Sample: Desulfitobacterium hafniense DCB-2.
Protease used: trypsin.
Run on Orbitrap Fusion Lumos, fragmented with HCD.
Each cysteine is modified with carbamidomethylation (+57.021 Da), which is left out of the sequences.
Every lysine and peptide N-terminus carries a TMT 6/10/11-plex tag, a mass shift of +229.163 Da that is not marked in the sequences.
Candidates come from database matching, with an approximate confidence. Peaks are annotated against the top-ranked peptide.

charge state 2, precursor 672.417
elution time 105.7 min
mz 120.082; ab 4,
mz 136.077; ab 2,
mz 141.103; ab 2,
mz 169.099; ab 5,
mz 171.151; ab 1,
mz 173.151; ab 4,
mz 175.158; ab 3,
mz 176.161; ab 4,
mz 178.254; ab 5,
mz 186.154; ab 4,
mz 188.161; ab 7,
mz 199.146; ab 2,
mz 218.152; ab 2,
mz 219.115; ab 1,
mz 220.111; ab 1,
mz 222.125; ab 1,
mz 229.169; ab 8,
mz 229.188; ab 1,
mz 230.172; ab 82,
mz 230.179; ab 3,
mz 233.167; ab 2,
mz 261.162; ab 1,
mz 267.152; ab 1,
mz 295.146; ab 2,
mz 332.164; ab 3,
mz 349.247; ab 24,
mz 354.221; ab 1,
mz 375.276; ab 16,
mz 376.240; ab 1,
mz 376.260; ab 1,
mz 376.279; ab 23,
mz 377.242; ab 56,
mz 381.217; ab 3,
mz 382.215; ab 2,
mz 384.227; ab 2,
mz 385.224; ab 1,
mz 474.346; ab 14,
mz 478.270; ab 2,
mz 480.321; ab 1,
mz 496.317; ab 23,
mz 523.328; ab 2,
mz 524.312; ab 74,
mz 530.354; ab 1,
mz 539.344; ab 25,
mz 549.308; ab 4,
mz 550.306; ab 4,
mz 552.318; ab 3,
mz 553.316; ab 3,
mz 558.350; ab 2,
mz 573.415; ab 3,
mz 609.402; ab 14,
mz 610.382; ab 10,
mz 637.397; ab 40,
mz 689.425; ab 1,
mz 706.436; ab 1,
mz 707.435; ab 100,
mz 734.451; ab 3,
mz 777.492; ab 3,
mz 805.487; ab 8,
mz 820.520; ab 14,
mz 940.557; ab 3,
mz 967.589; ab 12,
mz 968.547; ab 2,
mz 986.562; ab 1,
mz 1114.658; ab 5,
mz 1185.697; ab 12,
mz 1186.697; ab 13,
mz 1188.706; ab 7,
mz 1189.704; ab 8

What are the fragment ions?
376.28 y1 +K; 539.34 y2 +Y; 610.38 y3 +A; 707.44 y4 +P; 354.22 y4++; 820.52 y5 +L; 967.59 y6 +F; 377.24 b1 +F; 524.31 b2 +F; 637.40 b3 +L; 734.45 b4 +P; 805.49 b5 +A; 968.55 b6 +Y; 689.43 y4-H2O; 349.25 a1; 496.32 a2; 609.40 a3; 777.49 a5; 940.56 a6; 141.10 int(PA-CO); 169.10 int(PA); 233.17 int(FL-CO); 261.16 int(FL); 332.16 int(PAY); 120.08 immonium F; 136.08 immonium Y; 230.17 whole tag

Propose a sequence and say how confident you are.
FFLPAYK (near certain, 99%)